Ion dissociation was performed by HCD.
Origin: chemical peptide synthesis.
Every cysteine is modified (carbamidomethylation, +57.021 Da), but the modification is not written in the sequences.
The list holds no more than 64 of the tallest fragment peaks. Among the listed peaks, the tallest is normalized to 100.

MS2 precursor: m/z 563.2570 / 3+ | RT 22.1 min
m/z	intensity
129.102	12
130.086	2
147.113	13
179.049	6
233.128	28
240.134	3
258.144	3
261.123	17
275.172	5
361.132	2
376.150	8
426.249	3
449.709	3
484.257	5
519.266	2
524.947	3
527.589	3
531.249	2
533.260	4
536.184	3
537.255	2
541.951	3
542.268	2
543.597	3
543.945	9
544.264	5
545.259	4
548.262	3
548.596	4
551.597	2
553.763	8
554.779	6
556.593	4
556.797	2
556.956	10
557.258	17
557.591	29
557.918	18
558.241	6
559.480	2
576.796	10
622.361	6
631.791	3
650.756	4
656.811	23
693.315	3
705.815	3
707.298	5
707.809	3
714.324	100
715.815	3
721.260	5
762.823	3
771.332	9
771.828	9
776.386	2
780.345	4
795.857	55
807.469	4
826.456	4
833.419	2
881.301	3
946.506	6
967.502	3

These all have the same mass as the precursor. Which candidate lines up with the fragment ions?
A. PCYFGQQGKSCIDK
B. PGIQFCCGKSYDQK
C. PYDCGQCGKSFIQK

Answer: C
Matched b and y ions: 3 for A, 5 for B and 18 for C.

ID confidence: 99%
Peaks accounted for:
129.102 → y1-18
130.086 → y1-17
147.113 → y1
233.128 → a2
258.144 → y2-17
261.123 → b2
275.172 → y2
376.150 → b3
484.257 → y8^2
536.184 → b4
557.258 → prec-18^3
557.591 → prec-18^3+i
576.796 → y10^2
622.361 → y5
650.756 → b11^2
656.811 → y11^2
705.815 → y12-17^2
707.298 → b12^2
714.324 → y12^2
721.260 → b6
762.823 → b13-17^2
771.332 → b13^2
771.828 → b13^2+i
795.857 → y13^2
807.469 → y7
881.301 → b7
967.502 → y8